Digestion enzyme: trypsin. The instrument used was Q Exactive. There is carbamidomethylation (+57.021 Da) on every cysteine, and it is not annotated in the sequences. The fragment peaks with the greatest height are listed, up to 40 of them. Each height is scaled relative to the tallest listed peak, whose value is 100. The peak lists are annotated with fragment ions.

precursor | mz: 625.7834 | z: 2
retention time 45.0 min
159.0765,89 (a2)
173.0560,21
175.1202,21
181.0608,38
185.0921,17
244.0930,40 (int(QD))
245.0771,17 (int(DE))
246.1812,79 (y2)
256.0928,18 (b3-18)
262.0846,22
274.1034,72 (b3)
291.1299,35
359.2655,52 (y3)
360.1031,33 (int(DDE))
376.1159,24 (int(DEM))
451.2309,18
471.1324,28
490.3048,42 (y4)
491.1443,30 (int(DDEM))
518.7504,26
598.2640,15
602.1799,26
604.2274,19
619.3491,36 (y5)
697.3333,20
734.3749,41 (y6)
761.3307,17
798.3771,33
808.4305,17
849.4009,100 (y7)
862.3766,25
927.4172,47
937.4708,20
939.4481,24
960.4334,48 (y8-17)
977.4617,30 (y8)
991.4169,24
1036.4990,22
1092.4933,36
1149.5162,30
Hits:
- AN[Deamidated]SQDDEMLVK | 0.90
- ASN[Deamidated]QDDEMLVK | 0.10
The order of two neighbouring residues is in doubt.
Modified residues: deamidation on N2; Molecular formula: C50H83N13O22S; Calculated mass: 1249.5496 Da; Error: +2.1 ppm; Share of listed intensity explained: 56%; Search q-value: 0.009; Order not shown by the fragments: A1-S3, V10-K11